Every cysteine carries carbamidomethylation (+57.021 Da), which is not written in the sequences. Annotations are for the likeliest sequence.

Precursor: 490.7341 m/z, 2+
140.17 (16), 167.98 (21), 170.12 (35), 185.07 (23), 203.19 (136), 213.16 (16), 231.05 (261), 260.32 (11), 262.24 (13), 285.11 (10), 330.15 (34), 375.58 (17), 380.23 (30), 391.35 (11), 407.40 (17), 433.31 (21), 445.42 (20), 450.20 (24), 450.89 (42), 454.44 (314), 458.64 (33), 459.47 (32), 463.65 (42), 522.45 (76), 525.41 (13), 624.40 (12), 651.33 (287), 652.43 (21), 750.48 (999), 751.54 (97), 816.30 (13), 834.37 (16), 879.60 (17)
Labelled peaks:
mz,ion
260.32,y2
522.45,y4
651.33,y5
750.48,y6
231.05,b2
330.15,b3
203.19,a2
652.43,y5 isotope
751.54,y6 isotope
Peptide matches:
1. TEVEDM(+15.99)LK (confidence 0.99)
Chemical formula: C40H69N9O17S | Share of listed intensity explained: 70% | Cleavages seen: 4 of 7 | Species: Bacillus subtilis | Order taken from the database: T1-E2, D5-M6, L7-K8

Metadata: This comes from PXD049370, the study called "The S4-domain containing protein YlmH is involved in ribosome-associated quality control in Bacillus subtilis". The sample material stems from Bacillus subtilis subsp. subtilis str. 168. Sample conditions: strain: 168; material: cells; medium: LB; extract: anti-FLAG affinity pull-down, in-gel tryptic digest. Proteins were subjected to digestion with trypsin. Measured on Q Exactive Plus. Fragment tolerance: 0.5 m/z.